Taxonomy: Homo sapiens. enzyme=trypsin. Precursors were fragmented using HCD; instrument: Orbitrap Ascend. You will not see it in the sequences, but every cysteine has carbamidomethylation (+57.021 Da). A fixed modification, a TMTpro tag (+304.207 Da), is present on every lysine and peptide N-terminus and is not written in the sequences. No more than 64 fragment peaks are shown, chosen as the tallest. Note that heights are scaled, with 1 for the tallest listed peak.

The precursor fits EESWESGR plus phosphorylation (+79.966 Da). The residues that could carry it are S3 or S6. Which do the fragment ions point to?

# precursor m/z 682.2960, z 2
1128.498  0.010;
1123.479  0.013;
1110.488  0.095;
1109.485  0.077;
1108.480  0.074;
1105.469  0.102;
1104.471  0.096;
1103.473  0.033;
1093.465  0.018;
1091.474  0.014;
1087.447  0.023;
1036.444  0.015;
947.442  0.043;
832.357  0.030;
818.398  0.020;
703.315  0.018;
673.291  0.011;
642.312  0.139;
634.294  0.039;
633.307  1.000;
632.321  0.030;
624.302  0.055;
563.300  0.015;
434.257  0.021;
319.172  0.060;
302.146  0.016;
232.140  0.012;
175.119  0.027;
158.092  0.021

The site is S3, that is, EES(+79.97)WESGR. y3 at 319.172 and y5 at 634.294: consistent with S3, not with S6.

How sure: very strong
Ions assigned: 158.092 y1-NH3 | 175.119 y1 | 232.140 y2 | 302.146 y3-NH3 | 319.172 y3 | 434.257 b1 | 563.300 b2 | 632.321 b3-H3PO4 | 633.307 prec-H3PO4++ | 634.294 y5 | 673.291 prec-H2O++ | 703.315 y6-H3PO4 | 818.398 b4-H3PO4 | 832.357 y7-H3PO4 | 947.442 b5-H3PO4